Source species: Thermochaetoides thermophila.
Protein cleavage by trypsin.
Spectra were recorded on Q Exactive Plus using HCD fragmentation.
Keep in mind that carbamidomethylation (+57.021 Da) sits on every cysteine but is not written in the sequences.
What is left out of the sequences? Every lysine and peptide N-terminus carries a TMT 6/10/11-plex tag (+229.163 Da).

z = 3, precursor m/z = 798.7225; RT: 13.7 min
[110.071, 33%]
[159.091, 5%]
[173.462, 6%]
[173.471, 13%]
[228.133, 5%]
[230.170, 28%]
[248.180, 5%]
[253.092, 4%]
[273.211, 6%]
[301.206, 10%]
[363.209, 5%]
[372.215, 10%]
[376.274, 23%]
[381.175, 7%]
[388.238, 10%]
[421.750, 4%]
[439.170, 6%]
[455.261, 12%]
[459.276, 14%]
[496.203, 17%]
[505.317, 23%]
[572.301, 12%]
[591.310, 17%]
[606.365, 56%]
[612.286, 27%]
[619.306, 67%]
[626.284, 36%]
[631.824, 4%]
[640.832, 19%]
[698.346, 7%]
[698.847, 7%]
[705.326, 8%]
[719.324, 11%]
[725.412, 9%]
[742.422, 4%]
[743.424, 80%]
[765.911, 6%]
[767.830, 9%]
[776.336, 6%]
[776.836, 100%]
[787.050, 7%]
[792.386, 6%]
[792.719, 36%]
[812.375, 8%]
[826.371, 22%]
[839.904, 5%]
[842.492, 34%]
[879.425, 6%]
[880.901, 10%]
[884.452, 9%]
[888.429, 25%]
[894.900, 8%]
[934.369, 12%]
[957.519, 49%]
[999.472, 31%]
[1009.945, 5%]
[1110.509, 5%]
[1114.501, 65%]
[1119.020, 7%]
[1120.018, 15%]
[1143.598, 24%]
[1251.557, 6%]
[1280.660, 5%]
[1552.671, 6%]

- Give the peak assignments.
  376.274 = y1+; 505.317 = y2+; 606.365 = y3+; 743.424 = y4+; 372.215 = y4++; 842.492 = y5+; 421.750 = y5++; 957.519 = y6+; 1143.598 = y7+; 572.301 = y7++; 1280.660 = y8+; 640.832 = y8++; 698.346 = y9++; 839.904 = y12++; 888.429 = y13++; 301.206 = b1+; 388.238 = b2+; 459.276 = b3+; 619.306 = b4+; 884.452 = b7+; 999.472 = b8+; 1114.501 = b9+; 1251.557 = b10+; 626.284 = b10++; 719.324 = b11++; 1552.671 = b12+; 776.836 = b12++; 826.371 = b13++; 894.900 = b14++; 1009.945 = b16++; 725.412 = y4-H2O+; 363.209 = y4-H2O++; 631.824 = y8-H2O++; 879.425 = y13-H2O++; 767.830 = b12-H2O++; 273.211 = a1+; 591.310 = a4+; 792.719 = p-H2O+++; 253.092 = internal-DH; 381.175 = internal-PPAD; 439.170 = internal-DHW; 496.203 = internal-PPADD; 110.071 = imm H; 159.091 = imm W; 230.170 = cleaved tag; 698.847 = y9++ M+1

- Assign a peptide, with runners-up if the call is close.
  ASACPPADDHWDVHTEK
Confidence: very strong
Also possible: nothing close